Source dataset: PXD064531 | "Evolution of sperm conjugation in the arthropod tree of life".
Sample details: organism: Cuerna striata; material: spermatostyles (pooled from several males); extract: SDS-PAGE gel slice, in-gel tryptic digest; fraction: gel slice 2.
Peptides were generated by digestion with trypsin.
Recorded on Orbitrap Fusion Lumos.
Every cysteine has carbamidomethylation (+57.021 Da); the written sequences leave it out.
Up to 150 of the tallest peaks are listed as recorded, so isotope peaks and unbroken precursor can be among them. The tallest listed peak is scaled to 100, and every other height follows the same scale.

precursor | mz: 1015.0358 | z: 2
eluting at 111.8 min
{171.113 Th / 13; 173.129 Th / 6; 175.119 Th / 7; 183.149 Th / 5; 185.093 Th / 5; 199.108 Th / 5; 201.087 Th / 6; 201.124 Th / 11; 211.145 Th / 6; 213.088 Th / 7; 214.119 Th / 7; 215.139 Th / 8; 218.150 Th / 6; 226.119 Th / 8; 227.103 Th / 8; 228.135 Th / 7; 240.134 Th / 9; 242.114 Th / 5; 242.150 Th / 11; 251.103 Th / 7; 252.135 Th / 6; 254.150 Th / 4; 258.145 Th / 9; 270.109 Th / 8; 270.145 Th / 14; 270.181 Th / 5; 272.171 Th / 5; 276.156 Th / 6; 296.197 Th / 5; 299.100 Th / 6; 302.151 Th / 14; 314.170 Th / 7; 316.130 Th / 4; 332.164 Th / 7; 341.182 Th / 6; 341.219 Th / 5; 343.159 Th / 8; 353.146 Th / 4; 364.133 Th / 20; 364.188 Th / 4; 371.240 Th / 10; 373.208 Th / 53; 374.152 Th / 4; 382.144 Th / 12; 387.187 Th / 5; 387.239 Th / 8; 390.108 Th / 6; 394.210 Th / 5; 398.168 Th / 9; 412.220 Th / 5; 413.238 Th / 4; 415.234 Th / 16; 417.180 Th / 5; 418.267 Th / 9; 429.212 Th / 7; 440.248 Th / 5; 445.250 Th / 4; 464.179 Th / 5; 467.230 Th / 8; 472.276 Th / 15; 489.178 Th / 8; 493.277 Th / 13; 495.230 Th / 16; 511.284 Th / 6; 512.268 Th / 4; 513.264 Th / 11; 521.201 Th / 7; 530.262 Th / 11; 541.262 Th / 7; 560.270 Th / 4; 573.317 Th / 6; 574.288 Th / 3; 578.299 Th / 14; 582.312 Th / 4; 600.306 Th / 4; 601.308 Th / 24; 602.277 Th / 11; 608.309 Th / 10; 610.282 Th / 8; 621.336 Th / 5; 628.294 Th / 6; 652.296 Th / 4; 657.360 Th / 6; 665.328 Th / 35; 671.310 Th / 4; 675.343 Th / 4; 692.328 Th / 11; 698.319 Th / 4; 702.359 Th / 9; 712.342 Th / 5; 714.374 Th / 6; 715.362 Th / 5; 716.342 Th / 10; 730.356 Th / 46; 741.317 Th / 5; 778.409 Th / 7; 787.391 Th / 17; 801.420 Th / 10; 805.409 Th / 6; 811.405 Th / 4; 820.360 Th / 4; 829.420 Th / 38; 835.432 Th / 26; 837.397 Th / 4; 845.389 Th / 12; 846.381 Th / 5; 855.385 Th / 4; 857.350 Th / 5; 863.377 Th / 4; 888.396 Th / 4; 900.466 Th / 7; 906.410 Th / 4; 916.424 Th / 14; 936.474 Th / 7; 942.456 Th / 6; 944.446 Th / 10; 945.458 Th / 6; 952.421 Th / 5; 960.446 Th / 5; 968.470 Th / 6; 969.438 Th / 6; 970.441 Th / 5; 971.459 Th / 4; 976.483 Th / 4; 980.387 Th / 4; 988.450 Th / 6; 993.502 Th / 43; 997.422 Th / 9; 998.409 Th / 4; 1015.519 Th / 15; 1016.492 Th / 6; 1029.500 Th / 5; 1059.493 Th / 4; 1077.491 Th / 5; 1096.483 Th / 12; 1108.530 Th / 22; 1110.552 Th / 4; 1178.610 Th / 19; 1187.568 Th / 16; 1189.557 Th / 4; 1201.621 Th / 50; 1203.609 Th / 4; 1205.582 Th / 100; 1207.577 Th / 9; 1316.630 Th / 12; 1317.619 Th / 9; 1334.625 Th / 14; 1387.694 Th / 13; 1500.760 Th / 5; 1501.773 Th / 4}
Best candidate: GLASTVLADPGFLWEVPEK (firm)
Modified residues: none
Calculated monoisotopic mass: 2028.0568 Da
Precursor error: +0.1 ppm
Backbone bonds with an ion: 12 of 18
From protein: Uncharacterized protein (g.38094, A0A1B6GY38)
Location: 66-84
Order not shown by the fragments: G1-L2, S4-V6, P10-F12, E18-K19
Marked peaks:
| m/z | ion |
|---|---|
| 276.156 | y2 |
| 373.208 | y3 |
| 472.276 | y4 |
| 601.308 | y5 |
| 787.391 | y6 |
| 900.466 | y7 |
| 1201.621 | y10 |
| 1316.630 | y11 |
| 1387.694 | y12 |
| 1500.760 | y13 |
| 171.113 | b2 |
| 242.150 | b3 |
| 258.145 | y2-H2O |
| 412.220 | b5-H2O |
| 511.284 | b6-H2O |
| 1501.773 | y13 13C |